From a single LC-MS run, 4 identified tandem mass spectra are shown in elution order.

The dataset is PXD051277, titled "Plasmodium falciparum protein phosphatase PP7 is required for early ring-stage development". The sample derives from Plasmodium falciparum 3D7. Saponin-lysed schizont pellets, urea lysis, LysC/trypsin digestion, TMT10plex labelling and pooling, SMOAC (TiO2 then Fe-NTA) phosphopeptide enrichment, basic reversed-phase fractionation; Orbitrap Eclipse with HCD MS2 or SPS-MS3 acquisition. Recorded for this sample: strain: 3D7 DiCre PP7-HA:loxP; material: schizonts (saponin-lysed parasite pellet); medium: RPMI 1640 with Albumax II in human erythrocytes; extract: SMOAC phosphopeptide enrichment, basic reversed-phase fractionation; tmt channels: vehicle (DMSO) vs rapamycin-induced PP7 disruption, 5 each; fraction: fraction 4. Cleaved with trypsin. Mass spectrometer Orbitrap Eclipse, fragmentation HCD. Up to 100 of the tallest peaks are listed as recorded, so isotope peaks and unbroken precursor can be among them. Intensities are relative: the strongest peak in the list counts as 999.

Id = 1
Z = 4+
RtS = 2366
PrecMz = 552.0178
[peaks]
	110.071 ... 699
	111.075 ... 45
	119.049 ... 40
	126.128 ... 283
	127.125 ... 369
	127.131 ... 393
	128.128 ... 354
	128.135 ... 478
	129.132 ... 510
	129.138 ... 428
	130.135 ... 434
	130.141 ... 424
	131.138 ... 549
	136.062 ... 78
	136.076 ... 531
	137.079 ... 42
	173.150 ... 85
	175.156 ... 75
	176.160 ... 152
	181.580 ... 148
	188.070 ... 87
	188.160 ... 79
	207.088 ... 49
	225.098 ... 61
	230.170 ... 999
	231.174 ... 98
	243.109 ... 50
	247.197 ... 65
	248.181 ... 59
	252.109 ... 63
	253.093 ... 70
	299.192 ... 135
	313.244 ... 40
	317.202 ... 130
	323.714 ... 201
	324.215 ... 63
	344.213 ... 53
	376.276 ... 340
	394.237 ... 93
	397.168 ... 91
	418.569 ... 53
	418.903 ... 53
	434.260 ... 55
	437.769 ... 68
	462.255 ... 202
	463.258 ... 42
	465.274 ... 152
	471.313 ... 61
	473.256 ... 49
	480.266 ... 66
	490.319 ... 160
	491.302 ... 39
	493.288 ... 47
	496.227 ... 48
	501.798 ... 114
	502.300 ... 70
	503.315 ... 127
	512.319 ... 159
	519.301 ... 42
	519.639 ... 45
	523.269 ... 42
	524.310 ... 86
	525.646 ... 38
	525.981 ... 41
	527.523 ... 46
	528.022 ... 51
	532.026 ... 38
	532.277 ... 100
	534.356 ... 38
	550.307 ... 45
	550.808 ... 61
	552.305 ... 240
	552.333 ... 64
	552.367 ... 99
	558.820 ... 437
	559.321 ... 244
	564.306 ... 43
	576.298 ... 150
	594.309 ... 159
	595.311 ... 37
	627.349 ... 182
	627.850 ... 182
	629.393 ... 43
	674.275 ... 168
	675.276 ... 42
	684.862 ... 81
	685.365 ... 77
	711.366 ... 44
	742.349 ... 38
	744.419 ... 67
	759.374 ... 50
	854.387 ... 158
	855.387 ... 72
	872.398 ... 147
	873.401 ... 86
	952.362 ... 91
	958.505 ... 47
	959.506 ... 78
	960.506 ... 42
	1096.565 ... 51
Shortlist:
1. [TMT6plex]-S[Phospho]YNYDHNQIDRNK[TMT6plex] - very strong, 99%
Precursor error: +0.2 ppm
Species: Plasmodium falciparum
Ion assignments: 376.276 (y(1)), 490.319 (y(2)), 323.714 (y(3)^2), 437.769 (y(5)^2), 501.798 (y(6)^2), 558.820 (y(7)^2), 627.349 (y(8)^2), 418.569 (y(8)^3), 684.862 (y(9)^2), 397.168 (b(1)), 674.275 (b(3)), 952.362 (b(5)), 629.393 (y(3)-NH3), 744.419 (y(4)-NH3), 493.288 (y(6)-NH3^2), 550.307 (y(7)-NH3^2), 462.255 (b(2)-H3PO4), 576.298 (b(3)-H3PO4), 854.387 (b(5)-H3PO4), 496.227 (b(6)-H3PO4^2), 527.523 (parent-H3PO4^4), 225.098 (internal-DH-CO), 243.109 (internal-NQ), 252.109 (internal-HN), 253.093 (internal-DH), 110.071 (immonium H), 136.076 (immonium Y), 230.170 (whole tag), 126.128 (reporter ion), 127.125 (reporter ion), 127.131 (reporter ion), 128.128 (reporter ion), 128.135 (reporter ion), 129.132 (reporter ion), 129.138 (reporter ion), 130.135 (reporter ion), 130.141 (reporter ion), 131.138 (reporter ion), 111.075 (immonium H 13C), 137.079 (immonium Y 13C), 231.174 (whole tag 13C), 324.215 (y(3)^2 13C), 418.903 (y(8)^3 13C), 463.258 (b(2)-H3PO4 13C), 502.300 (y(6)^2 13C), 550.808 (y(7)-NH3^2 13C), 559.321 (y(7)^2 13C), 627.850 (y(8)^2 13C), 675.276 (b(3) 13C), 685.365 (y(9)^2 13C), 855.387 (b(5)-H3PO4 13C)

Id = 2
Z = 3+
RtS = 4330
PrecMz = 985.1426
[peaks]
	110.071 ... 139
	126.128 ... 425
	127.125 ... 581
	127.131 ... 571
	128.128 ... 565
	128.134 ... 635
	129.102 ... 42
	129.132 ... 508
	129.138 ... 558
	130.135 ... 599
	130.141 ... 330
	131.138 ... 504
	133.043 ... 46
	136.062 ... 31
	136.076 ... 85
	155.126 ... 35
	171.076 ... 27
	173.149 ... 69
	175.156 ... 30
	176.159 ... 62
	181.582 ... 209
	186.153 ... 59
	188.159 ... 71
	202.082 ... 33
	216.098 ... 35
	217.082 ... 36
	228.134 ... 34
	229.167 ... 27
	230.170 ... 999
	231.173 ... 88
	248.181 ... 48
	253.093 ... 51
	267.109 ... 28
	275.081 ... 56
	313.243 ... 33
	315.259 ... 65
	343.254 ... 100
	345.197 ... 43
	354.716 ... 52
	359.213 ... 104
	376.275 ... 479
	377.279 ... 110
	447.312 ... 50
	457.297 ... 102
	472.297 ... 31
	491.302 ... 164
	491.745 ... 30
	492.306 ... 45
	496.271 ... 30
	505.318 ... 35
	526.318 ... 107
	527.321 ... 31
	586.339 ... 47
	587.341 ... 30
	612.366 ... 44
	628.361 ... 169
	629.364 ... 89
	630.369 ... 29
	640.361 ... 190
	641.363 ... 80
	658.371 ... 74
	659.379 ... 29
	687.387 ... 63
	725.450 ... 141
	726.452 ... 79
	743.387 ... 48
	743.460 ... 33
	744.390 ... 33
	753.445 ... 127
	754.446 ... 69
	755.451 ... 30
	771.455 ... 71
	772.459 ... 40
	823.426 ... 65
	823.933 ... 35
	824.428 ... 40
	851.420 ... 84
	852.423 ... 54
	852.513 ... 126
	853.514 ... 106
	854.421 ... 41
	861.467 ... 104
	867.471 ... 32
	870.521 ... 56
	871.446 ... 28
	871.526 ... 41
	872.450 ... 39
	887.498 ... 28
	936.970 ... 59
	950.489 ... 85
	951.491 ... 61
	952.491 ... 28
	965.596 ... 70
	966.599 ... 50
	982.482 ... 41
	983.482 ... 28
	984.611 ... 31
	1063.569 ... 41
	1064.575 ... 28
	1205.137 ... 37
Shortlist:
1. [TMT6plex]-INS[Phospho]NIVIC[Carbamidomethyl]NSNTSEVQQDHDK[TMT6plex] - very strong, 99%
Precursor error: +0.2 ppm
Species: Plasmodium falciparum
Ion assignments: 376.275 (y(1)), 491.302 (y(2)), 628.361 (y(3)), 743.387 (y(4)), 871.446 (y(5)), 343.254 (b(1)), 457.297 (b(2)), 851.420 (b(5)), 950.489 (b(6)), 1063.569 (b(7)), 854.421 (y(5)-NH3), 982.482 (y(6)-NH3), 491.745 (y(6)-NH3^2), 526.318 (b(3)-H3PO4), 640.361 (b(4)-H3PO4), 753.445 (b(5)-H3PO4), 852.513 (b(6)-H3PO4), 965.596 (b(7)-H3PO4), 315.259 (a(1)), 823.426 (a(5)), 110.071 (immonium H), 133.043 (immonium C(cam)), 230.170 (whole tag), 126.128 (reporter ion), 127.125 (reporter ion), 127.131 (reporter ion), 128.128 (reporter ion), 128.134 (reporter ion), 129.132 (reporter ion), 129.138 (reporter ion), 130.135 (reporter ion), 130.141 (reporter ion), 131.138 (reporter ion), 231.173 (whole tag 13C), 377.279 (y(1) 13C), 492.306 (y(2) 13C), 527.321 (b(3)-H3PO4 13C), 629.364 (y(3) 13C), 630.369 (y(3) 13C2), 641.363 (b(4)-H3PO4 13C), 744.390 (y(4) 13C), 754.446 (b(5)-H3PO4 13C), 755.451 (b(5)-H3PO4 13C2), 824.428 (a(5) 13C), 852.423 (b(5) 13C), 853.514 (b(6)-H3PO4 13C), 951.491 (b(6) 13C), 952.491 (b(6) 13C2), 966.599 (b(7)-H3PO4 13C), 983.482 (y(6)-NH3 13C), 1064.575 (b(7) 13C)

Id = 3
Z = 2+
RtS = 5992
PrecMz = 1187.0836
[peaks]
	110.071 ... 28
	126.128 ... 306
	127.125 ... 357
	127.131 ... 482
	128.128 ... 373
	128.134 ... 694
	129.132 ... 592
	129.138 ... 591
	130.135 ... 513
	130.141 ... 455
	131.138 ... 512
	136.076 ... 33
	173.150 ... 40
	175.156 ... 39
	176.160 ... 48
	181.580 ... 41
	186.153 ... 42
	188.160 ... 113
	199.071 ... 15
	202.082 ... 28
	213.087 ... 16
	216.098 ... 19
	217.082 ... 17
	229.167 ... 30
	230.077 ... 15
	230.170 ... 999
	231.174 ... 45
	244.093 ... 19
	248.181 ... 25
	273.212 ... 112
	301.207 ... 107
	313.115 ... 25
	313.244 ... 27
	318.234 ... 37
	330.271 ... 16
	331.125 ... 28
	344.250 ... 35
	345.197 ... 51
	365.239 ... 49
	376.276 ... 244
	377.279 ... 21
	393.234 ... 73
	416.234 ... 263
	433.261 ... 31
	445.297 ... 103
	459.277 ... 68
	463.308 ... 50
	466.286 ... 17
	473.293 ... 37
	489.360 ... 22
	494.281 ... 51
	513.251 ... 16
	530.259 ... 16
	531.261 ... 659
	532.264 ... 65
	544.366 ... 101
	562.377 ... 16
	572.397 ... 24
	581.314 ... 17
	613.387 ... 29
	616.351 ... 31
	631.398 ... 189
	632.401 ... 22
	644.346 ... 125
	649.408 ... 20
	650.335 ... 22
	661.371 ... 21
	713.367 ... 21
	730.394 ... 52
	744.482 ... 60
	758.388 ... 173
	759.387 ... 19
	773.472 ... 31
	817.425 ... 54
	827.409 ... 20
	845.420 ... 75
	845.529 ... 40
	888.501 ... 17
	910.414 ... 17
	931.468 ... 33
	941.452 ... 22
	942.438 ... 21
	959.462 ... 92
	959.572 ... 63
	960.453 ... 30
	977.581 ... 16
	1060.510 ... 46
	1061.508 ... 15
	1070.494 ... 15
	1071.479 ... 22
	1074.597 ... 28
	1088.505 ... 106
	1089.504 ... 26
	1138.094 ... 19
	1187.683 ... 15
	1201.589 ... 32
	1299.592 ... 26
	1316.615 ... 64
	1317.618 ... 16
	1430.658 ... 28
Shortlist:
1. [TMT6plex]-ADDLNSNELDNTLS[Phospho]VSK[TMT6plex] - strong, 85%
2. [TMT6plex]-ADDLNSNELDNT[Phospho]LSVSK[TMT6plex] - very weak, 10%
Precursor error: +0.5 ppm
Species: Plasmodium falciparum
Ion assignments (best match): 376.276 (y(1)), 463.308 (y(2)), 562.377 (y(3)), 301.207 (b(1)), 416.234 (b(2)), 531.261 (b(3)), 644.346 (b(4)), 758.388 (b(5)), 845.420 (b(6)), 959.462 (b(7)), 1088.505 (b(8)), 1201.589 (b(9)), 1316.615 (b(10)), 1430.658 (b(11)), 445.297 (y(2)-H2O), 544.366 (y(3)-H2O), 631.398 (y(4)-H3PO4), 744.482 (y(5)-H3PO4), 845.529 (y(6)-H3PO4), 959.572 (y(7)-H3PO4), 1074.597 (y(8)-H3PO4), 513.251 (b(3)-H2O), 827.409 (b(6)-H2O), 941.452 (b(7)-H2O), 942.438 (b(7)-NH3), 1070.494 (b(8)-H2O), 1071.479 (b(8)-NH3), 1299.592 (b(10)-NH3), 273.212 (a(1)), 616.351 (a(4)), 730.394 (a(5)), 817.425 (a(6)), 931.468 (a(7)), 1060.510 (a(8)), 1138.094 (parent-H3PO4^2), 202.082 (internal-NS), 216.098 (internal-NT), 230.077 (internal-DN), 244.093 (internal-NE), 313.115 (internal-SNE-H2O), 331.125 (internal-SNE), 230.170 (whole tag), 126.128 (reporter ion), 127.125 (reporter ion), 127.131 (reporter ion), 128.128 (reporter ion), 128.134 (reporter ion), 129.132 (reporter ion), 129.138 (reporter ion), 130.135 (reporter ion), 130.141 (reporter ion), 131.138 (reporter ion), 231.174 (whole tag 13C), 377.279 (y(1) 13C), 532.264 (b(3) 13C), 632.401 (y(4)-H3PO4 13C), 759.387 (b(5) 13C), 1061.508 (a(8) 13C), 1089.504 (b(8) 13C), 1317.618 (b(10) 13C)

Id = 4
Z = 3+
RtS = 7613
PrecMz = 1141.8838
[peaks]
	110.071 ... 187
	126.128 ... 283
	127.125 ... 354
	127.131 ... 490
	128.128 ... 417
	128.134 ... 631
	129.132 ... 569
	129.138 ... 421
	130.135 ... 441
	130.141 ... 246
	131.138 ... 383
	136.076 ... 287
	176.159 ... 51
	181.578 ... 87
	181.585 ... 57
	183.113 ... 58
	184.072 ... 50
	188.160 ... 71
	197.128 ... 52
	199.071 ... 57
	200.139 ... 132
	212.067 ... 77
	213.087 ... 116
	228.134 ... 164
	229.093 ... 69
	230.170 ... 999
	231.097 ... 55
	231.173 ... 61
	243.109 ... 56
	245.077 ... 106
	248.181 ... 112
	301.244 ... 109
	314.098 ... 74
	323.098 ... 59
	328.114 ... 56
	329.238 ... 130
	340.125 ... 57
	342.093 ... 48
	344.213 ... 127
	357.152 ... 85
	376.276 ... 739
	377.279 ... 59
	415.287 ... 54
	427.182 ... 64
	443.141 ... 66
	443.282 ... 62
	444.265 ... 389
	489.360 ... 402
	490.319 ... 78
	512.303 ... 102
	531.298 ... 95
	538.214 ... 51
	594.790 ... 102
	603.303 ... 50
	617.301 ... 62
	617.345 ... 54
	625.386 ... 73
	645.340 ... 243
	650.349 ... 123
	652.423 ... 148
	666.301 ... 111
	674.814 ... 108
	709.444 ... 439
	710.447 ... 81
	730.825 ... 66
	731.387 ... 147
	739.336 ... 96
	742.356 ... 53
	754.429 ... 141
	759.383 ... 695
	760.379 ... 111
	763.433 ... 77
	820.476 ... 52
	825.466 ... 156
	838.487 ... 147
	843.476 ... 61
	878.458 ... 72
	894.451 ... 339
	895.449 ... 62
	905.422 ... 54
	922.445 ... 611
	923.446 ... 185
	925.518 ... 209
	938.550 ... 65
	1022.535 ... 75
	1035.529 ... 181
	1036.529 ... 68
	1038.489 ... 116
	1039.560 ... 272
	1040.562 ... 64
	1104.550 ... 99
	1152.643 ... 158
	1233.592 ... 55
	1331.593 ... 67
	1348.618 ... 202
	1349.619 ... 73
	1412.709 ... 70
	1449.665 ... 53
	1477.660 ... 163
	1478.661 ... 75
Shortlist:
1. [TMT6plex]-VDSNNYIS[Phospho]EDEININNQLNSEGYLK[TMT6plex] - very strong, 99%
Precursor error: +0.3 ppm
Species: Plasmodium falciparum
Ion assignments: 376.276 (y(1)), 489.360 (y(2)), 652.423 (y(3)), 709.444 (y(4)), 838.487 (y(5)), 925.518 (y(6)), 1039.560 (y(7)), 1152.643 (y(8)), 329.238 (b(1)), 444.265 (b(2)), 531.298 (b(3)), 645.340 (b(4)), 759.383 (b(5)), 922.445 (b(6)), 1035.529 (b(7)), 820.476 (y(5)-H2O), 1022.535 (y(7)-NH3), 742.356 (b(5)-NH3), 905.422 (b(6)-NH3), 1104.550 (b(8)-H3PO4), 1233.592 (b(9)-H3PO4), 1348.618 (b(10)-H3PO4), 1477.660 (b(11)-H3PO4), 301.244 (a(1)), 617.345 (a(4)), 731.387 (a(5)), 894.451 (a(6)), 200.139 (internal-IN-CO), 228.134 (internal-IN), 229.093 (internal-NN), 243.109 (internal-NQ), 245.077 (internal-ED), 357.152 (internal-NNQ), 136.076 (immonium Y), 230.170 (whole tag), 126.128 (reporter ion), 127.125 (reporter ion), 127.131 (reporter ion), 128.128 (reporter ion), 128.134 (reporter ion), 129.132 (reporter ion), 129.138 (reporter ion), 130.135 (reporter ion), 130.141 (reporter ion), 131.138 (reporter ion), 231.173 (whole tag 13C), 377.279 (y(1) 13C), 710.447 (y(4) 13C), 760.379 (b(5) 13C), 895.449 (a(6) 13C), 923.446 (b(6) 13C), 1036.529 (b(7) 13C), 1040.562 (y(7) 13C), 1349.619 (b(10)-H3PO4 13C), 1478.661 (b(11)-H3PO4 13C)